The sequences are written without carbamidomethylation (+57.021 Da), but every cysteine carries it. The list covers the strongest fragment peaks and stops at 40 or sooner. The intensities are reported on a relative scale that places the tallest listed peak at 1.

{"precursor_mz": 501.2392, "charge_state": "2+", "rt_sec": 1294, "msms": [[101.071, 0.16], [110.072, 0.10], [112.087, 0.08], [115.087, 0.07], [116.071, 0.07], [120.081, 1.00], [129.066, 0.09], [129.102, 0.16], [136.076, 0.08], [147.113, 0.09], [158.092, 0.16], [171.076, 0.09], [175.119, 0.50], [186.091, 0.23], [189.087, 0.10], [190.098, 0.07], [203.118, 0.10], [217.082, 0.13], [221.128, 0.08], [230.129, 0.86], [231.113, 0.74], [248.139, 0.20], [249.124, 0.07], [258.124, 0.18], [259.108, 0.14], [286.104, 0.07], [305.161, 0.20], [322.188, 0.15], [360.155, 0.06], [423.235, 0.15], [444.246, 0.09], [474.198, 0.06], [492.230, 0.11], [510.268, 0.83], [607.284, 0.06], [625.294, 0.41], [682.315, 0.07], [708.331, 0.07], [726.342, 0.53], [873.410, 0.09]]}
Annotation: 175.119 (y1 +R); 322.188 (y2 +F); 423.235 (y3 +T); 510.268 (y4 +S); 625.294 (y5 +D); 726.342 (y6 +T); 873.410 (y7 +F); 158.092 (y1-NH3); 305.161 (y2-NH3); 607.284 (y5-H2O); 708.331 (y6-H2O); 258.124 (b2-H2O); 259.108 (b2-NH3); 360.155 (b3-NH3); 474.198 (b4-H2O); 101.071 (a1); 248.139 (a2); 492.230 (prec-H2O^2); 171.076 (int ST-H2O); 189.087 (int ST); 217.082 (int TD); 221.128 (int FT-CO); 231.113 (int FT-H2O); 249.124 (int FT); 112.087 (imm. R-NH3); 120.081 (imm. F)
Possible identities: {"QFTDSTFR": "99%"}
Modifications: none
Monoisotopic mass: 1000.4614 Da
Precursor error: +2.4 ppm
Share of listed intensity explained: 75%
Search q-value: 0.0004
Protein: Ceruloplasmin (CP, F6PQ46)
Position in protein: 786-793
Species: Equus caballus
Precursor neutral mass: 1000.464 Da
Order not shown by the fragments: none

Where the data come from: The sample was obtained from Equus caballus. Experimental condition: material: synovial fluid; extract: ProteoMiner depleted. Proteolytic enzyme: trypsin. Instrument for these spectra: Q Exactive.